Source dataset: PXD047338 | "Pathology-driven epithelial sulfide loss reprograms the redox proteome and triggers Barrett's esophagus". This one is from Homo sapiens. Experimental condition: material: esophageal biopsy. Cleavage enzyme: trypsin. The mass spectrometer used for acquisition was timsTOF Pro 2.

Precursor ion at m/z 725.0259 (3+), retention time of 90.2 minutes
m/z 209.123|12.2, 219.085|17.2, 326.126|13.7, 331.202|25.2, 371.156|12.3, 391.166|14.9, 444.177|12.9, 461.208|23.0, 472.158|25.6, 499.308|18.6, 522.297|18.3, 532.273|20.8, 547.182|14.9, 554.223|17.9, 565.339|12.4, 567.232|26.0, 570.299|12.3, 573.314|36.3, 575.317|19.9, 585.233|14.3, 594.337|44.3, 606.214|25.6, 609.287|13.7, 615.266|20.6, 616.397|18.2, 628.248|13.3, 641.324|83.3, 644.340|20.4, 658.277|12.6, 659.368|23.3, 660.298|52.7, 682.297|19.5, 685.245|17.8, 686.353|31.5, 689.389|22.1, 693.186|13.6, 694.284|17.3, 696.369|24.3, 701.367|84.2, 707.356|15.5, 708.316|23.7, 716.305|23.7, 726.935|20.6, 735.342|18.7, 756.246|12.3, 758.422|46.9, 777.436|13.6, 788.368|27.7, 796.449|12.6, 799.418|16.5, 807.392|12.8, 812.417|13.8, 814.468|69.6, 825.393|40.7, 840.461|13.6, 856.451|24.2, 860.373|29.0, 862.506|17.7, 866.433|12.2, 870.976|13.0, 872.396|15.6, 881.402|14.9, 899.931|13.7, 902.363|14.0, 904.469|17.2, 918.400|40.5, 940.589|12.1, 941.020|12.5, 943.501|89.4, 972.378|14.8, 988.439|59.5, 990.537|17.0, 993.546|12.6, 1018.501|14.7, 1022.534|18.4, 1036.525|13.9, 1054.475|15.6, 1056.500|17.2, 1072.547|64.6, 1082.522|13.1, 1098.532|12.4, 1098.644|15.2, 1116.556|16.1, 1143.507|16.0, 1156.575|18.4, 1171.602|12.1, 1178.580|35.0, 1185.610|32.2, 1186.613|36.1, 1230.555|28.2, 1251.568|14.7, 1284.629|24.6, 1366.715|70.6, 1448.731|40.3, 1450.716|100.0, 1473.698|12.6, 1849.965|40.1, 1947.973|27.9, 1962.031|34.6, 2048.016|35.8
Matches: {"AM[Oxidation]LEAQQEALEELQLESPK": "near certain, 99%"}
Elemental formula: C92H153N23O35S
Monoisotopic mass: 2172.0620 Da
Precursor error: -2.8 ppm
Bonds covered: 9 of 18
Taxon: Homo sapiens
Residues whose order the peaks leave open: A1-E4, A5-Q6, E8-A9, L13-Q14, L15-E16, S17-K19
Assigned peaks: 331.202 -> y3 +SPK, 573.314 -> y5 +LE, 814.468 -> y7 +LQ, 943.501 -> y8 +E, 1072.547 -> y9 +E, 461.208 -> b4, 660.298 -> b6 +AQ, 788.368 -> b7 +Q, 988.439 -> b9 +EA, 1230.555 -> b11 +LE, 796.449 -> y7-H2O, 812.417 -> y14-H2O²⁺